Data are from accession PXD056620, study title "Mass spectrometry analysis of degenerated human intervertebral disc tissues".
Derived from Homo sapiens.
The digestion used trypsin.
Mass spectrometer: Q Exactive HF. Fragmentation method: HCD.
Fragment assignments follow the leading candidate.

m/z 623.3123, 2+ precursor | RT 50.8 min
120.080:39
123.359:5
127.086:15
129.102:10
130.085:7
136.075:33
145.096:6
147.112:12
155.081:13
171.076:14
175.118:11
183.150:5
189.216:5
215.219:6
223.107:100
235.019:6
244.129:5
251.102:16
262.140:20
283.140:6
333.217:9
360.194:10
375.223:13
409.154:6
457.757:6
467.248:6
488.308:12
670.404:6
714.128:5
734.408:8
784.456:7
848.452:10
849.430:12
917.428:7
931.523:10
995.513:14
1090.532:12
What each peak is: y1 +K = 147.112, y2 +D = 262.140, y3 +I = 375.223, y4 +L = 488.308, y6 +M(ox)V = 734.408, y7 +N = 848.452, y8 +F = 995.513, b2 +SY = 251.102, y1-H2O = 129.102, y1-NH3 = 130.085, y2-H2O = 244.129, y7-CH4SO = 784.456, y8-CH4SO = 931.523, a2 = 223.107, M(ox)VL internal = 360.194, FNM(ox) internal = 409.154, imm. F = 120.080, imm. Y = 136.075
Putative IDs: {"SYFNM(ox)VLIDK": 0.99}
Precursor error: -0.9 ppm
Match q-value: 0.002
Source protein: Sushi repeat-containing protein SRPX2 (SRPX2, O60687)
Position in protein: 414-423
Precursor neutral mass: 1244.610 Da
Residues whose order the peaks leave open: S1-Y2, M5-V6